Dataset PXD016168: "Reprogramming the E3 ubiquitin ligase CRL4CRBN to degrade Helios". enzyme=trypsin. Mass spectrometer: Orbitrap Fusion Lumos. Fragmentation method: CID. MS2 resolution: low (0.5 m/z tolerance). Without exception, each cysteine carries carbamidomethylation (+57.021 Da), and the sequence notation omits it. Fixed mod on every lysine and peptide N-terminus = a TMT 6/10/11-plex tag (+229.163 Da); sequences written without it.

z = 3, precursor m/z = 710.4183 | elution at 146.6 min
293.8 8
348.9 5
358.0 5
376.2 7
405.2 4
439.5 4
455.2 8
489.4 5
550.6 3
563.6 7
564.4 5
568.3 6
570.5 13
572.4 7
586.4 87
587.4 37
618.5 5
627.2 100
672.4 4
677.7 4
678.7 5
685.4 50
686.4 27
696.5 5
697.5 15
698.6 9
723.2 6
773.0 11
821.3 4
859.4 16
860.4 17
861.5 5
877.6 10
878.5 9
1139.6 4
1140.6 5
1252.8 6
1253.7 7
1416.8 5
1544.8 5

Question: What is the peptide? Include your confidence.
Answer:
1. QTLLPNDQLYQPLK: 0.99

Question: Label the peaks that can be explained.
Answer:
- 376.2: y1
- 489.4: y2
- 586.4: y3
- 293.8: y3^2
- 358.0: y4^2
- 439.5: y5^2
- 572.4: b3
- 685.4: b4
- 1139.6: b8
- 570.5: b8^2
- 1252.8: b9
- 627.2: b9^2
- 696.5: y4-H2O
- 697.5: y4-NH3
- 860.4: y5-NH3
- 877.6: y5 or b13^2
- 587.4: y3 M+1
- 686.4: b4 M+1
- 861.5: y5-NH3 M+1